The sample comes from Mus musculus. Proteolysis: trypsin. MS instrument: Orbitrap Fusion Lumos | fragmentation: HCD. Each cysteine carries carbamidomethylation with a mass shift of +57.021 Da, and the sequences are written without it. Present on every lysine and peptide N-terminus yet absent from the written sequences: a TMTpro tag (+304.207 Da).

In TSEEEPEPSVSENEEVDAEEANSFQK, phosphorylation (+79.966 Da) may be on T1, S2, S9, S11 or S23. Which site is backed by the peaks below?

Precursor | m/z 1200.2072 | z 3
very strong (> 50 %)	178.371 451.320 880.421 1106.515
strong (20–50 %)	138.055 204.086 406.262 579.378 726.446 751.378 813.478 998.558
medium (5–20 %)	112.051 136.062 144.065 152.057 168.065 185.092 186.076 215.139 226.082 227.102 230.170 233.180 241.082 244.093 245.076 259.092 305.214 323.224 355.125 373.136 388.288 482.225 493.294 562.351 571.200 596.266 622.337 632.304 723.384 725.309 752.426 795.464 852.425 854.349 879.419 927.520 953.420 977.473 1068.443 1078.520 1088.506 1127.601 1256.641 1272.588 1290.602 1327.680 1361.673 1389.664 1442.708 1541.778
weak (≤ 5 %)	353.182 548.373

The modification lies on S11, hence TSEEEPEPSVS(+79.97)ENEEVDAEEANSFQK. Placement on S11 fits b9+ at 1290.602 and b10+ at 1389.664; placement on S9 does not. Checked against b3+ at 622.337, b4+ at 751.378 and b5+ at 880.421: S11 fits, no fit for S2. Judged by b1+ at 406.262, b4+ at 751.378 and b5+ at 880.421, the fit is to S11 and not to T1.

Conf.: 98%
Marked peaks:
185.092	internal PS
226.082	internal EN-H2O
227.102	internal EP
241.082	internal EE-H2O
244.093	internal EN
259.092	internal EE
305.214	cleaved tag
355.125	internal ENE-H2O
373.136	internal ENE
406.262	b1+
451.320	y1+
493.294	b2+
562.351	y2-NH3+
579.378	y2+
622.337	b3+
723.384	a4+
726.446	y3+
751.378	b4+
795.464	y4-H2O+
813.478	y4+
852.425	a5+
880.421	b5+
927.520	y5+
977.473	b6+
998.558	y6+
1078.520	a7+
1088.506	b7-H2O+
1106.515	b7+
1127.601	y7+
1256.641	y8+
1272.588	b9-H2O+
1290.602	b9+
1327.680	y9+
1361.673	a10+
1389.664	b10+
1442.708	y10+
1541.778	y11+